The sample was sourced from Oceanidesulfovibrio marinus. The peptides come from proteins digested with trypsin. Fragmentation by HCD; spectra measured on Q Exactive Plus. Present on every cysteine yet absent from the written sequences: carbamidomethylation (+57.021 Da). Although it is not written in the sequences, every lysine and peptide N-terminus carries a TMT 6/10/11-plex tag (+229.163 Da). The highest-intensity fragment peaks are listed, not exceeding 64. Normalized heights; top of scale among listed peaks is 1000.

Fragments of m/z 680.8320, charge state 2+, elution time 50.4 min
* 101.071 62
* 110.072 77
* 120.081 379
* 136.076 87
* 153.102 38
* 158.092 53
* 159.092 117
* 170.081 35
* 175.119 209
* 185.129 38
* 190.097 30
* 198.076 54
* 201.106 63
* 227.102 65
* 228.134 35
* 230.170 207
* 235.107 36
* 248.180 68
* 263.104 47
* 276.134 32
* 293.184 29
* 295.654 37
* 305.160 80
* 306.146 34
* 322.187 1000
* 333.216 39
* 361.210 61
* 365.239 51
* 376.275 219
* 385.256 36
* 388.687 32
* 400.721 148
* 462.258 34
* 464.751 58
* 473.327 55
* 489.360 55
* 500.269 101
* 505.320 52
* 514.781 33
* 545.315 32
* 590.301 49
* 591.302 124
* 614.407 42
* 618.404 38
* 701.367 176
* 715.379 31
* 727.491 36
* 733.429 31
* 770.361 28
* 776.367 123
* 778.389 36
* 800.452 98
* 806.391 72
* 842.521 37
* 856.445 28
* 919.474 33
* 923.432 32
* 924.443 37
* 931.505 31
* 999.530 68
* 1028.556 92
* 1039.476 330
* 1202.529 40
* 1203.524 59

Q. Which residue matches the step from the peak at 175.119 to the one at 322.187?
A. Difference 147.068, in line with phenylalanine (F) (residue mass 147.068).

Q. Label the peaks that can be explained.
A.
y2	322.187
immonium F	120.081
b6	1039.476
y1	175.119
tag ion	230.170
b3	591.302
immonium W	159.092
y2-NH3	305.160
b1	361.210
y1-NH3	158.092
internal FD	263.104
a1	333.216
b5	924.443
internal FD-CO	235.107
b2	462.258
y5	770.361

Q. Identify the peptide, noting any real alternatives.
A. MTEWFDFR
Reliability: near certain